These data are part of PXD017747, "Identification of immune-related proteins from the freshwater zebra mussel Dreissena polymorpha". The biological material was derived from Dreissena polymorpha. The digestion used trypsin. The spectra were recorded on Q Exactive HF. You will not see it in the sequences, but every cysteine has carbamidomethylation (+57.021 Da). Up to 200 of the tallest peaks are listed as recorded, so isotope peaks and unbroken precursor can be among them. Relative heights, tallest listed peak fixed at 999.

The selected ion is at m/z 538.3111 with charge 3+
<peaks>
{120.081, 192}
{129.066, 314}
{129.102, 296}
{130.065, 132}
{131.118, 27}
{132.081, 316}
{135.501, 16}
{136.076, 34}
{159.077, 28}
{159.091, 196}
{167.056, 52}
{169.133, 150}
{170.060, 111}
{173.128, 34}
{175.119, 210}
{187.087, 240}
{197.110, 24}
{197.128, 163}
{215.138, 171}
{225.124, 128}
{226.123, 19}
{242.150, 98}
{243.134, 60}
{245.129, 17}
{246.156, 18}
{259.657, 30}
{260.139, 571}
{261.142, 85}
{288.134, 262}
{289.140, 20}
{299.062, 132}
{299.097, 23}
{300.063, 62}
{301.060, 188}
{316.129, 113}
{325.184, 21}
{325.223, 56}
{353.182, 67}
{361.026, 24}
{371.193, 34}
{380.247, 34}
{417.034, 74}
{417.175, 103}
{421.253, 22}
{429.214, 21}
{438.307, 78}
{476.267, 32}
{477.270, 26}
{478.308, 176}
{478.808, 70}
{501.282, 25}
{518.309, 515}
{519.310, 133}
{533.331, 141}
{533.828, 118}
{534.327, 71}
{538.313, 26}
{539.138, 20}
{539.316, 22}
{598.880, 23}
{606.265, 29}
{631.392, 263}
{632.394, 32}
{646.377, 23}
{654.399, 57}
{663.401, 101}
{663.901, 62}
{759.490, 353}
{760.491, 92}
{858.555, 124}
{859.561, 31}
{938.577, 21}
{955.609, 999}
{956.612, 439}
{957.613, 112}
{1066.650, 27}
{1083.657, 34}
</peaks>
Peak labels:
120.081: imm(F)
159.091: imm(W)
169.133: internal-PV-CO
175.119: y1
197.128: internal-PV
215.138: internal-EL-CO
225.124: internal-EL-H2O
242.150: internal-LQ
243.134: internal-EL
245.129: internal-PF
259.657: y4^2+
260.139: a2
261.142: a2 13C
288.134: b2
289.140: b2 13C
316.129: internal-WE
325.184: internal-QPV
325.223: internal-PVK
353.182: internal-ELQ-H2O
371.193: internal-ELQ
380.247: y6^2+
417.175: b3
421.253: y3
429.214: internal-WEL
438.307: internal-PVKL
478.308: y8^2+
478.808: y8^2+ 13C
501.282: y4-NH3
518.309: y4
519.310: y4 13C
538.313: precursor^3+
598.880: y10^2+
631.392: y5
632.394: y5 13C
654.399: y11-H2O^2+
663.401: y11^2+
663.901: y11^2+ 13C
759.490: y6
760.491: y6 13C
858.555: y7
859.561: y7 13C
938.577: y8-NH3
955.609: y8
956.612: y8 13C
957.613: y8 13C2
1066.650: y9-NH3
1083.657: y9
Proposed sequence: TWELQPVKLPFVR (confidence 0.99)
Molecular formula: C78H121N19O18
Monoisotopic mass: 1611.9137 Da
Precursor mass error: -1.4 ppm
Explained intensity: 71%
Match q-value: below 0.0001
Protein: Speckle targeted PIP5K1A-regulated poly(A) polymerase (DPMN_106336, A0A9D4K4Y5)
Protein positions: 296-308